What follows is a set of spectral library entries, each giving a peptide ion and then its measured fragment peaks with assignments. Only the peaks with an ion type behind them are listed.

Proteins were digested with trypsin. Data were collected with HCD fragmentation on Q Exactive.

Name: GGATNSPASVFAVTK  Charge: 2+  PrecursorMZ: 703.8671
129.102 <71> y1-H2O
147.113 <66> y1
186.087 <182> b3
230.113 <963> int(GAT)
248.160 <159> y2
269.123 <118> b4-H2O
287.134 <193> b4
347.228 <73> y3
383.163 <63> b5-H2O
384.147 <82> b5-NH3
418.266 <122> y4
460.268 <115> y9++
470.198 <137> b6-H2O
471.183 <141> b6-NH3
488.206 <105> b6
573.304 <101> int(PASVFA)
694.860 <74> precursor-H2O++
751.435 <105> y7
822.472 <91> y8
919.523 <1000> y9
1006.554 <335> y10
1120.596 <190> y11
Conf.: 0.99

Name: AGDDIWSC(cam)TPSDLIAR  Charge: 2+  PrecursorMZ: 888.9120
157.134 <81> int(IA-CO)
159.092 <121> Imm-W
175.119 <334> y1
185.129 <119> int(IA)
201.123 <191> int(DI-CO)
229.117 <135> int(DI)
244.092 <151> b3
246.156 <142> y2
359.119 <607> b4
444.209 <496> a5
472.203 <281> b5
472.322 <131> y4
658.279 <156> b6
771.437 <650> y7
1032.514 <422> y9
1119.546 <1000> y10
1305.627 <851> y11
Conf.: 0.99